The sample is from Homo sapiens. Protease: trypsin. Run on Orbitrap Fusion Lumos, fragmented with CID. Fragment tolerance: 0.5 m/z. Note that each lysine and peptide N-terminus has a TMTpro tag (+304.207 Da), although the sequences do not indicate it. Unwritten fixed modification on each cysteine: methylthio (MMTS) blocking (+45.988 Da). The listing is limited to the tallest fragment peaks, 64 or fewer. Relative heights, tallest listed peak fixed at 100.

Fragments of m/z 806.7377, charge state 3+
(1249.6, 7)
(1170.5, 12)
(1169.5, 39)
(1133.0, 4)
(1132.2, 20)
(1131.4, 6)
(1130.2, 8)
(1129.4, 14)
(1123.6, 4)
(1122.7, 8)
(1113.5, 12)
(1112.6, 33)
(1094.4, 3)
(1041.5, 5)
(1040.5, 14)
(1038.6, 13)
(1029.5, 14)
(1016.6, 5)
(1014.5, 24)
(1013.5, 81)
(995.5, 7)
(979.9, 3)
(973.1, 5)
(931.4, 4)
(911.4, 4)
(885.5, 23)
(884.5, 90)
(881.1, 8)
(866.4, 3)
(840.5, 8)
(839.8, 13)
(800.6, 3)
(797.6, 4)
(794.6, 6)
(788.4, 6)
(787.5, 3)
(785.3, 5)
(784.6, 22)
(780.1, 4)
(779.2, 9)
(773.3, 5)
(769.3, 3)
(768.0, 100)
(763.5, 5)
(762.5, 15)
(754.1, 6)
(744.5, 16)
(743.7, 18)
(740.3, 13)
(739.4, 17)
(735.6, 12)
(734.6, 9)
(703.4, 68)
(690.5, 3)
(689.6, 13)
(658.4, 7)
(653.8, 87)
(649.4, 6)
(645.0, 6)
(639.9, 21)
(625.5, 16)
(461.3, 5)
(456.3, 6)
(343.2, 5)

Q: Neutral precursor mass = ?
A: Evaluating 3 × (m/z − 1.00728) gives 2417.191 Da.

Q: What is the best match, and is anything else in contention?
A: GVSTLCEEHVEPETTLPAR (confidence 99%)

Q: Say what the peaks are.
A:
343.2	y3
456.3	y4
658.4	y6
787.5	y7
884.5	y8
1013.5	y9
1112.6	y10
1249.6	y11
625.5	y11(2+)
461.3	b2
649.4	b4
762.5	b5
911.4	b6
1040.5	b7
1169.5	b8
653.8	b9(2+)
703.4	b10(2+)
768.0	b11(2+)
881.1	b13(2+)
931.4	b14(2+)
1038.6	b16(2+)
1122.7	b18(2+)
866.4	y8-H2O
995.5	y9-H2O
763.5	b5+i
1014.5	y9+i
1041.5	b7+i
1113.5	y10+i
1170.5	b8+i

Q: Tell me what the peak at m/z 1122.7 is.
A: Identity of m/z 1122.7: b18(2+) - the first 18 residues (GVSTLCEEHVEPETTLPA), charge 2+.

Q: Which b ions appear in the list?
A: b2, b4, b5, b6, b7, b8, b9, b10, b11, b13, b14, b16 and b18.

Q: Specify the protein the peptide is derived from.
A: Lysine-rich nucleolar protein 1 (KNOP1, Q1ED39), residues 73 to 91.

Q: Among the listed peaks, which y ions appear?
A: y3, y4, y6, y7, y8, y9, y10 and y11.